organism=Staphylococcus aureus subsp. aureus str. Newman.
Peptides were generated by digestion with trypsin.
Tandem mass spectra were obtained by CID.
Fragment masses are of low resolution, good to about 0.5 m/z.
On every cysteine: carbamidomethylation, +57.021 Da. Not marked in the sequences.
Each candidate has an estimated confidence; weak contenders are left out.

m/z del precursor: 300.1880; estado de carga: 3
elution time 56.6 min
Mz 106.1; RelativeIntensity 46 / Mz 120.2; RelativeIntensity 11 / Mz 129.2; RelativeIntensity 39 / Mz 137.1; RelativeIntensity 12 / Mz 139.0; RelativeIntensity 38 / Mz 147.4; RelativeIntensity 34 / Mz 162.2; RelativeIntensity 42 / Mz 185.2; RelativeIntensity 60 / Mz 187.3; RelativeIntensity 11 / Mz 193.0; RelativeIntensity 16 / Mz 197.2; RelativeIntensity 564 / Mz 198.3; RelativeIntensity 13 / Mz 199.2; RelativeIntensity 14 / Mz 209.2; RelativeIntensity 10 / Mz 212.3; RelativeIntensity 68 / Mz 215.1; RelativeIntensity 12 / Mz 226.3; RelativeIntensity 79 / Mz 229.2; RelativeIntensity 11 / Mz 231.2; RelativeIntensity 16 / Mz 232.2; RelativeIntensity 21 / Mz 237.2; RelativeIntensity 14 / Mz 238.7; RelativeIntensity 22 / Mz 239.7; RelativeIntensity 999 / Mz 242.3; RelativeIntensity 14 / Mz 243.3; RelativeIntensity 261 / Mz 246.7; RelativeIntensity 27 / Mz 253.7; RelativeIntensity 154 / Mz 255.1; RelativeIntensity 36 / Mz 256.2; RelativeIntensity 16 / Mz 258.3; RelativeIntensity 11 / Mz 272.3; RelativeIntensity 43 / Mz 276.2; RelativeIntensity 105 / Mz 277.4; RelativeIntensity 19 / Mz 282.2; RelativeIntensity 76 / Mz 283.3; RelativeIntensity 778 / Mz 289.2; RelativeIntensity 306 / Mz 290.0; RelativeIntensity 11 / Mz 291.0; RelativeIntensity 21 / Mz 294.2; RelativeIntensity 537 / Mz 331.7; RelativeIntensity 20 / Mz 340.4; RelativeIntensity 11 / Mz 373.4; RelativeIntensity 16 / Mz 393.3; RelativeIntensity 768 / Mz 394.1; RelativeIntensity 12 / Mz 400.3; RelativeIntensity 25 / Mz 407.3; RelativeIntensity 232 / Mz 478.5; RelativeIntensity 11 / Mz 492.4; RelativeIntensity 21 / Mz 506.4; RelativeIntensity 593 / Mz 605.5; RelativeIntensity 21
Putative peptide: VHIGVVFK, 0.99
Elemental formula: C44H71N11O9; Precursor error: -1.6 ppm; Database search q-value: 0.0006; Protein: MutT/nudix family protein (NWMN_1571, A0A0H3KGZ4); Protein positions: 152-159; Species: Staphylococcus aureus; Residues whose order the peaks leave open: H2-G4, F7-K8
Peaks accounted for: 129.2 [y1-H2O]; 197.2 [y3++]; 246.7 [y4++]; 253.7 [b5++]; 276.2 [y2-H2O]; 294.2 [y2]; 393.3 [y3]; 394.1 [y3 iso1]; 400.3 [y7++]; 407.3 [b4]; 492.4 [y4]; 506.4 [b5]; 605.5 [b6]